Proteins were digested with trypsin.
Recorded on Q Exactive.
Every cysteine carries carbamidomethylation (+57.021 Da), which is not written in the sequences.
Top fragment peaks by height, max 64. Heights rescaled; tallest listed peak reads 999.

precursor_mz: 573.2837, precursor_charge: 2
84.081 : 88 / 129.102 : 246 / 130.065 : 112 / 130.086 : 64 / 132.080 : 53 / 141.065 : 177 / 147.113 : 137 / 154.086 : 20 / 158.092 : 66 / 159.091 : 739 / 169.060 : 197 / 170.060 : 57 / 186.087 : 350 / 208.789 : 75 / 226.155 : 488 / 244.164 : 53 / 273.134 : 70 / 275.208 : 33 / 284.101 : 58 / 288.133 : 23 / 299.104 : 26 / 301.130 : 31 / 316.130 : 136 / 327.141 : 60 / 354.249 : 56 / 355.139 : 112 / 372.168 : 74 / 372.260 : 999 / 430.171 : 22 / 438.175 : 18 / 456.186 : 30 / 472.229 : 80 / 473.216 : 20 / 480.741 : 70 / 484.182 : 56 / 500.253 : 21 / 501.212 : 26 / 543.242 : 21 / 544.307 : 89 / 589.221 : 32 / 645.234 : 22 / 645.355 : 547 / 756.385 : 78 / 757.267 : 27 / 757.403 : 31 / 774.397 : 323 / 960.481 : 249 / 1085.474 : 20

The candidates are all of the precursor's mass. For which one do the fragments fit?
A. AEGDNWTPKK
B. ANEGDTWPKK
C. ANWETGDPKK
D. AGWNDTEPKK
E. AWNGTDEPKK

Candidate C, ANWETGDPKK.

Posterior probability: 99%
Peak labels:
  84.081 imm. K-NH3
  129.102 y1-H2O
  130.086 y1-NH3
  147.113 y1
  158.092 a2
  159.091 imm. W
  169.060 b2-NH3
  186.087 b2
  226.155 PK internal
  273.134 NW-CO internal
  275.208 y2
  288.133 WE-CO internal
  301.130 NW internal
  316.130 WE internal
  354.249 y3-H2O
  355.139 b3-NH3
  372.168 b3
  372.260 y3
  430.171 NWE internal
  472.229 y8-NH3++
  473.216 a4
  480.741 y8++
  484.182 b4-NH3
  501.212 b4
  544.307 y5
  645.355 y6
  756.385 y7-H2O
  774.397 y7
  960.481 y8